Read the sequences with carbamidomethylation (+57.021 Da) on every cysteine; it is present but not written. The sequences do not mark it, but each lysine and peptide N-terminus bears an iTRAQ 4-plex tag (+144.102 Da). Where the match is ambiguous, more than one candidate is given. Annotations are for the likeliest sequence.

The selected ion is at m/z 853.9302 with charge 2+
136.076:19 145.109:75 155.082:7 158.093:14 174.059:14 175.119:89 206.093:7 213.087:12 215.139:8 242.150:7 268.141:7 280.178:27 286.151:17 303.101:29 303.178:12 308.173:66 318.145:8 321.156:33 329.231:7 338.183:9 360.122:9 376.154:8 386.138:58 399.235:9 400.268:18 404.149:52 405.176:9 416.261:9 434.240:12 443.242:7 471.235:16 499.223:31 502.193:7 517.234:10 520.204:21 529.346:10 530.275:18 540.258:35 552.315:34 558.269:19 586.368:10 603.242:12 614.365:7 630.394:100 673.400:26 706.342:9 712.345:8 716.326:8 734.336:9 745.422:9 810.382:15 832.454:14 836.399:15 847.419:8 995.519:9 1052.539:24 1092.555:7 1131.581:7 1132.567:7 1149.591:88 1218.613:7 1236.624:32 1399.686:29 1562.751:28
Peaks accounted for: 136.076 [immonium Y], 145.109 [intact tag], 155.082 [PG internal], 158.093 [y1-NH3], 175.119 [y1], 215.139 [TL internal], 242.150 [LQ internal], 280.178 [a1], 286.151 [y2-NH3], 303.178 [y2], 308.173 [b1], 318.145 [PGY internal], 399.235 [y3-NH3], 405.176 [YSPG internal], 416.261 [y3], 443.242 [a2], 471.235 [b2], 520.204 [PGYSD internal], 529.346 [y4], 530.275 [a3], 540.258 [b3-H2O], 558.269 [b3], 630.394 [y5], 712.345 [b5], 745.422 [y6], 832.454 [y7], 995.519 [y8], 1052.539 [y9], 1131.581 [y10-H2O], 1132.567 [y10-NH3], 1149.591 [y10], 1218.613 [y11-H2O], 1236.624 [y11], 1399.686 [y12]
Best hit: YYSPGYSDTLLQR
Posterior probability: 0.99
Modifications: only the fixed ones; Error: +1.5 ppm; Matched intensity: 62%; Bonds covered: 12 of 12; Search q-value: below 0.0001; Protein match: Sperm-associated antigen 6 (Spag6, Q9JLI7); Location: 488-500; Stretches of unproven order: none

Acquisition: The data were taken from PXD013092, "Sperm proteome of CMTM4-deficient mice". The sample was sourced from Mus musculus. Conditions of this sample: material: sperm; itraq mix: Cmtm4 knockout and wild type. Digestion enzyme: trypsin. Instrument | Q Exactive.